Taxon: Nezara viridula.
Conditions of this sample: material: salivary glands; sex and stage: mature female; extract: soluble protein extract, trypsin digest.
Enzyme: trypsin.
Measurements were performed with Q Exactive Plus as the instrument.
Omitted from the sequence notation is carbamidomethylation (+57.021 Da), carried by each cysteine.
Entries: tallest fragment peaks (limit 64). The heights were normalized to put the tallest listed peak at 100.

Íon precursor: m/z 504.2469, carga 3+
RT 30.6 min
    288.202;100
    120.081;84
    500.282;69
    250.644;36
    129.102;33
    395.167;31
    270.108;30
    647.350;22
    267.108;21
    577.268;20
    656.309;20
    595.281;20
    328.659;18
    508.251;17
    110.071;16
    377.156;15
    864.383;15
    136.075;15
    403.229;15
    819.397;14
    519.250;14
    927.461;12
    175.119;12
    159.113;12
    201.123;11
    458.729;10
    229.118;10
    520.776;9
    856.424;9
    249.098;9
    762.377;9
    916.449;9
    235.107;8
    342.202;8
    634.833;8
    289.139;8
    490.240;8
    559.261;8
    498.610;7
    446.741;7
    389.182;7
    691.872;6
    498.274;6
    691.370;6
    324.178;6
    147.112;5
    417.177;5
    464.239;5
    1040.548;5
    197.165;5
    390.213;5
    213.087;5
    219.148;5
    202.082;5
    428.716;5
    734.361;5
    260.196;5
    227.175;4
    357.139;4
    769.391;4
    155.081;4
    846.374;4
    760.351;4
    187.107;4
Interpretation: EHQISPGDFPDIR
Reliability: 99%
Formula: C66H99N19O22
Backbone bonds with an ion: 11 of 12
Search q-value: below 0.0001
Protein match: Uncharacterized protein (NEZAVI_LOCUS10936, A0A9P0HHA2)
Position in protein: 343-355
Labelled peaks:
ion	m/z
y1	175.119
y2	288.202
y3	403.229
y4	500.282
y4^2	250.644
y5	647.350
y5^2	324.178
y6	762.377
y7	819.397
y8	916.449
y8^2	458.729
b2	267.108
b3	395.167
b4	508.251
b5	595.281
b8	864.383
b2-H2O	249.098
b3-H2O	377.156
b4-H2O	490.240
b5-H2O	577.268
b5-H2O^2	289.139
b8-H2O	846.374
internal PG	155.081
internal IS	201.123
internal PD	213.087
internal DI	229.118
internal PGD	270.108
internal SPGD	357.139
internal PGDF	417.177
imm(H)	110.071
imm(F)	120.081
Looks chimeric with: KLDILASIHENTR [z=3] - y4 519.250, y5 656.309, y6 769.391, y7 856.424, y8 927.461, y9 1040.548